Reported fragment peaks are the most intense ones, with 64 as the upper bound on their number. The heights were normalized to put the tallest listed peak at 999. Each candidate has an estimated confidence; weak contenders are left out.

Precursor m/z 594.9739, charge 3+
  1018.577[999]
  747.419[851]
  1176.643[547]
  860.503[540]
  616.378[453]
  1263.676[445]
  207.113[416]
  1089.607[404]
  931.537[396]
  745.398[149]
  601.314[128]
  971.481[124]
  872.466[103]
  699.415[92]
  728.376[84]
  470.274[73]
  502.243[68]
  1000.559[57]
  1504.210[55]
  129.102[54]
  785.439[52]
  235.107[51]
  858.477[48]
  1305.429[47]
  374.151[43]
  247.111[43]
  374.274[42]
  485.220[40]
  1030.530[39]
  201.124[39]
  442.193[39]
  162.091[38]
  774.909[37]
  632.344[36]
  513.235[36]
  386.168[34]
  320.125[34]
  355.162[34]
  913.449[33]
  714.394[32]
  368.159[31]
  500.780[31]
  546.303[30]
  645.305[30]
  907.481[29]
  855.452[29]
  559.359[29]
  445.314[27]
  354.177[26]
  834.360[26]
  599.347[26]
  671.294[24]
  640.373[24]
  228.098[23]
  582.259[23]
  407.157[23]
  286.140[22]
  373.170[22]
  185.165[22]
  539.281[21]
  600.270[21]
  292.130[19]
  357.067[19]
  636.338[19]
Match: SFGDLSSASAIMGNAKVK (prob. 0.99)
PTMs: none
Calculated mass: 1781.8982 Da
Explained intensity: 76%
Neutral mass: 1781.900 Da
Termini: one end was not made by the enzyme
Peak annotations: y1-H2O at 129.102, internal LS at 201.124, a2 at 207.113, b2 at 235.107, internal GDL at 286.140, b3 at 292.130, internal FGD at 320.125, internal GDLS at 373.170, internal MGNA at 374.151, y3 at 374.274, b4 at 407.157, y4 at 445.314, y10-H2O++ at 500.780, y5 at 559.359, y6-NH3 at 599.347, y6 at 616.378, y13++ at 632.344, y7 at 747.419, y16++ at 774.909, b9-H2O at 834.360, y8 at 860.503, y9 at 931.537, y10-H2O at 1000.559, y10 at 1018.577, y11 at 1089.607, y12 at 1176.643, y13 at 1263.676

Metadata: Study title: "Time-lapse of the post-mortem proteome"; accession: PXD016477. The sample analysed here came from Mus musculus. Sample details: strain: CBB6F1; material: mandible (dentary); genotype: wild type; treatment: post-mortem at 21 °C; time: 24 h post-mortem. The proteins were cleaved with trypsin. Acquired on Q Exactive.